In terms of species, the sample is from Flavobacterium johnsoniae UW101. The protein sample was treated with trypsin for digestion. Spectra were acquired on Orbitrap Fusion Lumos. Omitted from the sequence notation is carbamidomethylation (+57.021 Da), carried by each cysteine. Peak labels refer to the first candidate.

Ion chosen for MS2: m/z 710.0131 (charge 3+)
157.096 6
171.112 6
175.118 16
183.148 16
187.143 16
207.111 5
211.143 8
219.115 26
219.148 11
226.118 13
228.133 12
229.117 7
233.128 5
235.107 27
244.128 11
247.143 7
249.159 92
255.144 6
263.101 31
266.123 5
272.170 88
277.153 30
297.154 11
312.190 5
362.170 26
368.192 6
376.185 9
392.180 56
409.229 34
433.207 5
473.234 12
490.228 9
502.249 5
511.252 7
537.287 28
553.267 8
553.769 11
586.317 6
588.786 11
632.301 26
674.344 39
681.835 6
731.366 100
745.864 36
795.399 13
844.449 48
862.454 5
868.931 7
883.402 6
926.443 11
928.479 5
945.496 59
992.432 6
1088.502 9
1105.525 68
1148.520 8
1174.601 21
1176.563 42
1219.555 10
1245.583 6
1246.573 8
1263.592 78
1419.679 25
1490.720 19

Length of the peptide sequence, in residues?
Peptide length = 19 residues.

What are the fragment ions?
  175.118 y1
  272.170 y2
  409.229 y3
  537.287 y4
  674.344 y5
  731.366 y6
  844.449 y7
  945.496 y8
  1105.525 y9
  553.267 y9++
  1176.563 y10
  588.786 y10++
  1263.592 y11
  632.301 y11++
  681.835 y12++
  1419.679 y13
  1490.720 y14
  745.864 y14++
  795.399 y15++
  868.931 y16++
  926.443 y17++
  277.153 b2
  392.180 b3
  255.144 y2-NH3
  1088.502 y9-NH3
  1245.583 y11-H2O
  1246.573 y11-NH3
  249.159 a2
  157.096 internal GV
  171.112 internal VA
  219.148 internal FV-CO
  226.118 internal GVS-H2O
  228.133 internal VAG
  229.117 internal LD
  235.107 internal DF-CO
  244.128 internal GVS
  247.143 internal FV
  263.101 internal DF
  266.123 internal HQ
  362.170 internal DFV
  376.185 internal LDF
  433.207 internal DFVA

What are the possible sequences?
1) YLDFVAGVSACTLGHQHPR (high, 99%)

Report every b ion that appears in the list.
b2 and b3.

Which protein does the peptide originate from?
Aminotransferase (Fjoh_2591, A5FGQ7), residues 37 to 55.

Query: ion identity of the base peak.
Assignment for m/z 731.366: y6, i.e. the last 6 residues (GHQHPR), charge 1+.

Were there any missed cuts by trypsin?
It has none.